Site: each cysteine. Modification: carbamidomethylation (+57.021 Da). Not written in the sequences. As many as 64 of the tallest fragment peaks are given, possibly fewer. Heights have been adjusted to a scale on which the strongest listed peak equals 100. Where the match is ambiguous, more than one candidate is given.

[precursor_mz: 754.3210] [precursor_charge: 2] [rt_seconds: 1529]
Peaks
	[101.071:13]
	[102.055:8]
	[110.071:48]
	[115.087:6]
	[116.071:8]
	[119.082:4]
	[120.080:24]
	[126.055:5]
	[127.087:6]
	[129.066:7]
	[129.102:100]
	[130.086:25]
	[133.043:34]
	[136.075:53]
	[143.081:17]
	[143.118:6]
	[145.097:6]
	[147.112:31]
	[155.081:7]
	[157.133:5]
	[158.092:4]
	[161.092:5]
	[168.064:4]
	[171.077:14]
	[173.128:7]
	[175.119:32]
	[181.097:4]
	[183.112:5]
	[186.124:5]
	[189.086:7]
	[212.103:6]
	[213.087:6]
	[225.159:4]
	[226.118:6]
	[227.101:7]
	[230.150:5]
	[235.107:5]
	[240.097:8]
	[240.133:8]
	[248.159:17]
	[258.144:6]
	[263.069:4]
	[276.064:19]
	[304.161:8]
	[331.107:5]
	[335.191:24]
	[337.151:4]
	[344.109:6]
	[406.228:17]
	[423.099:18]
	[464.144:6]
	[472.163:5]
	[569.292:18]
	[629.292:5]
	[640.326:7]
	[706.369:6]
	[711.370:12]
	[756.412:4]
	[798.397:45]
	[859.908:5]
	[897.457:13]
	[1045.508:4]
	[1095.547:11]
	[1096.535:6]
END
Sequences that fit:
- STCDM(ox)VSAAYASTK - secure, 99%
Modifications: oxidation on M5
Monoisotopic mass: 1506.6330 Da
Mass error: -3.7 ppm
Cleavages seen: 11 of 13
Taxon: Homo sapiens
Precursor neutral mass: 1506.627 Da
Peak annotations:
129.102 y1-H2O
130.086 y1-NH3
133.043 C(cam) immonium
136.075 Y immonium
147.112 y1
161.092 a2
171.077 b2-H2O
189.086 b2
230.150 y2-H2O
240.133 internal VSA-H2O
248.159 y2
258.144 internal VSA
331.107 b3-H2O
335.191 y3
406.228 y4
423.099 internal CDM(ox)
464.144 b4
569.292 y5
640.326 y6
711.370 y7
798.397 y8
897.457 y9

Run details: Biological source: Homo sapiens. Sample conditions: material: primary fibroblasts; treatment: interleukin 1-beta; extract: cytoplasmic fraction; method: Q Exactive, data-dependent, label-free. The technique used to fragment the peptides was HCD.